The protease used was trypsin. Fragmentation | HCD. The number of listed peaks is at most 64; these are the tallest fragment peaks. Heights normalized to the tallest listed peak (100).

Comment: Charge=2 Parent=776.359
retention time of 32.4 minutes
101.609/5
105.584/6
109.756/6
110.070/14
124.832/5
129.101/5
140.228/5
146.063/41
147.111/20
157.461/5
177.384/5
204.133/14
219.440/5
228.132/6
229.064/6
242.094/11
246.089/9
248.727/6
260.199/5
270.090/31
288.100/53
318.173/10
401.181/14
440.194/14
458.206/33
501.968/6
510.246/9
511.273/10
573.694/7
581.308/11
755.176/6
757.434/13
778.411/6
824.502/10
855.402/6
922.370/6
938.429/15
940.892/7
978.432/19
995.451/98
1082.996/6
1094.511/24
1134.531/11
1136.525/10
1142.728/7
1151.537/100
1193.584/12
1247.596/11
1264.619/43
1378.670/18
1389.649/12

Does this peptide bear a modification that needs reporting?
Yes, the peptide bears acetylation on the N-terminus.

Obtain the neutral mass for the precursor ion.
From (m/z − 1.00728) × 2 we get 1550.703 Da.

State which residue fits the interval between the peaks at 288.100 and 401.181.
Delta = 113.081; match: leucine or isoleucine (L/I) (residue mass 113.084).

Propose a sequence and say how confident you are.
[+42.0106]-MNLGVGAYRDDNGK
Match confidence: secure

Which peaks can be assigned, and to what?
{"129.101": "y(1)-H2O", "146.063": "a(1)", "147.111": "y(1)", "204.133": "y(2)", "228.132": "internal-NL", "270.090": "b(2)-H2O", "288.100": "b(2)", "318.173": "y(3)", "401.181": "b(3)", "440.194": "b(4)-H2O", "458.206": "b(4)", "938.429": "y(8)", "978.432": "y(9)-NH3", "995.451": "y(9)", "1094.511": "y(10)", "1134.531": "y(11)-NH3", "1151.537": "y(11)", "1247.596": "y(12)-NH3", "1264.619": "y(12)", "1378.670": "y(13)"}

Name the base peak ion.
m/z 1151.537 is y(11): the last 11 residues (GVGAYRDDNGK), charge 1+.